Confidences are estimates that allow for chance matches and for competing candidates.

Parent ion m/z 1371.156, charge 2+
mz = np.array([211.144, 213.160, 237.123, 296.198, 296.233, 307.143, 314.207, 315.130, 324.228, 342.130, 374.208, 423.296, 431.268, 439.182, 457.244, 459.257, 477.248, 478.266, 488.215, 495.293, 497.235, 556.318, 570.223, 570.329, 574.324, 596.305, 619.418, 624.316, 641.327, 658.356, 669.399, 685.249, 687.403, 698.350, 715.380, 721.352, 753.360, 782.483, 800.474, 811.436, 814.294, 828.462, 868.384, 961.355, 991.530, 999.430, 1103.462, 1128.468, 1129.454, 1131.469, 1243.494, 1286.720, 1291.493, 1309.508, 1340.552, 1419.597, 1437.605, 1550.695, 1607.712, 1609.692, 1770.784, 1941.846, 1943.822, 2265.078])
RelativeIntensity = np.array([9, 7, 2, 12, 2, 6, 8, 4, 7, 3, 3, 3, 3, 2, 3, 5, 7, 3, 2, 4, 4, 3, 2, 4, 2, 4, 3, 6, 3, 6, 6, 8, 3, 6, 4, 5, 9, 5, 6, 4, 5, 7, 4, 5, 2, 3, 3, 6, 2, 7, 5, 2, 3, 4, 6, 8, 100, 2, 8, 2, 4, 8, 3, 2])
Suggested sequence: VLTYPLIGNYGIPPDEMDEFGLC(+57.02)K (90%)
Modified residues: carbamidomethylation on C23
Explained intensity: 72%
Bond coverage: 18 of 23
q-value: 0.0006
Organism: Homo sapiens
Measured neutral mass: 2740.297 Da
Specificity: one end was not made by the enzyme
Stretches of unproven order: V1-L2, Y4-P5, G8-N9, G21-L22, C23-K24
Ion assignments: 1437.605 is y12, 296.198 is b3-H2O, 753.360 is y6, 211.144 is int(PL), 1941.846 is y17, 1419.597 is y12-H2O, 685.249 is int(PPDEMD), 1607.712 is y14, 314.207 is b3, 213.160 is b2, 477.248 is y4, 324.228 is int(PLI), 307.143 is y2, 1128.468 is y9, 624.316 is y5, 1340.552 is y11, 669.399 is b6-H2O, 658.356 is int(PLIGNY), 1243.494 is y10, 782.483 is b7-H2O, 459.257 is b4-H2O, 868.384 is y7, 495.293 is int(PLIGN), 1770.784 is y15, 999.430 is y8, 687.403 is b6, 342.130 is int(PDE), 556.318 is b5-H2O, 374.208 is int(YPL), 1550.695 is y13, 574.324 is b5, 439.182 is int(PPDE), 2265.078 is b20, 1286.720 is b12-H2O, 570.223 is int(PPDEM)

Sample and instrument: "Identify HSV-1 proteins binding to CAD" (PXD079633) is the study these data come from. Sample source (organism): Homo sapiens. Experimental condition: strain: HEK293T; material: cell lysate; genotype: overexpression of Flag-tagged CAD; treatment: HSV-1 infection. Proteins were proteolysed with trypsin. Measured on Q Exactive (HCD).